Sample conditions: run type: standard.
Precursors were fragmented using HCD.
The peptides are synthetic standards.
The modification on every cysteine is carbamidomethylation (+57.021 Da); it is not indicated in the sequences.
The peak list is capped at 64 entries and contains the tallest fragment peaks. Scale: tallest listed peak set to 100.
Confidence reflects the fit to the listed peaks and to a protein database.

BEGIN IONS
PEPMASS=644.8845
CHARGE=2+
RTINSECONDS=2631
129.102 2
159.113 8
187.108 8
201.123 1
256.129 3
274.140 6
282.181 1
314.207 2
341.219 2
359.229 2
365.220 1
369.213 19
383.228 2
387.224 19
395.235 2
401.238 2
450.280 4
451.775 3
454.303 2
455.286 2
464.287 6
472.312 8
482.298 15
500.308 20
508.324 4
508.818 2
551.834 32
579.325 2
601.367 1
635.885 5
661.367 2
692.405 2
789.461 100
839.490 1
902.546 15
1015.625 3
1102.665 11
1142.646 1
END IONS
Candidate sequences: {"SVSLLPLEFRK": "near certain, 99%"}
PTMs: none; Theoretical neutral mass: 1287.7551 Da; Mass error: -0.5 ppm; Intensity explained: 94%; Observed mass: 1287.754 Da; Residues whose order the peaks leave open: F9-R10
Annotation:
ion	m/z
y1-H2O	129.102
a2	159.113
b2	187.108
internal SL	201.123
b3-H2O	256.129
b3	274.140
internal SLL	314.207
a4	359.229
b4-H2O	369.213
b4	387.224
y6 2+	395.235
y3	450.280
y7 2+	451.775
a5	472.312
b5-H2O	482.298
b5	500.308
y8 2+	508.324
y9 2+	551.834
y4	579.325
y10 2+	601.367
prec-H2O 2+	635.885
y5	692.405
y6	789.461
b8	839.490
y7	902.546
y8	1015.625
y9	1102.665
b10	1142.646